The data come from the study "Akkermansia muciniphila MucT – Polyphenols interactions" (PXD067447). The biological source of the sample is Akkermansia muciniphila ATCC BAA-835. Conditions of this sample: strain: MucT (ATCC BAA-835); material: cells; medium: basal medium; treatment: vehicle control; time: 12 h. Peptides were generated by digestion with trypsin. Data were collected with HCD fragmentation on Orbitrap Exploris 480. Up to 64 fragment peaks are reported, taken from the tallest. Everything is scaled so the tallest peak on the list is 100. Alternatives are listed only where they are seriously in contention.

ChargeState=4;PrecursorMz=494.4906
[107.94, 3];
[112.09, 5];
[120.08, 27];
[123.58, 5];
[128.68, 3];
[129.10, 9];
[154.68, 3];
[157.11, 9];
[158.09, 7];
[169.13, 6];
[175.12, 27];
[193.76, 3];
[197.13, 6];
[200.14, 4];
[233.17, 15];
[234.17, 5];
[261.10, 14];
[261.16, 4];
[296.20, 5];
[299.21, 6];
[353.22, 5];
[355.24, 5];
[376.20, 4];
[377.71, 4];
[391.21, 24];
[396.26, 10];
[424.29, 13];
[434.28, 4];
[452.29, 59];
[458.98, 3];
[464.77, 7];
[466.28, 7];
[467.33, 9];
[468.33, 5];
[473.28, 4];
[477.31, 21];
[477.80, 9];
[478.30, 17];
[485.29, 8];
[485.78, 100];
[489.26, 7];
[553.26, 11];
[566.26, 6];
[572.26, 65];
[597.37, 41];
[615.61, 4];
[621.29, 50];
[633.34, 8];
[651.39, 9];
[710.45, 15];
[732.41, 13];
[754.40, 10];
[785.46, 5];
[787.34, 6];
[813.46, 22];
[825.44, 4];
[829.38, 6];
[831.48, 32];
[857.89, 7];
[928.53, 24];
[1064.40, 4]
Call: IFGPTRDMECACGKYKR
Reliability: very high
Modifications: none
Molecular formula: C84H135N25O24S3
Error: +3.0 ppm
Share of listed intensity explained: 32%
Cleavages seen: 8 of 16
Protein match: DNA-directed RNA polymerase subunit beta' (rpoC, B2UQY1)
Location: 64-80
Interpreted peaks:
112.09	immonium R-NH3
120.08	immonium F
157.11	y1-H2O
158.09	y1-NH3
175.12	y1
233.17	a2
261.16	b2
377.71	y6^2
466.28	y3
553.26	y14^3
572.26	y15^3
621.29	y16^3
651.39	y5
754.40	y6
825.44	y7
829.38	y14^2
857.89	y15^2
Probable co-eluting peptide: RVVLEICR, charge 2, m/z 494.29; its peaks: y3 391.21, b4 468.33, b5 597.37, y5 633.34, b6 710.45, y6 732.41, y7 831.48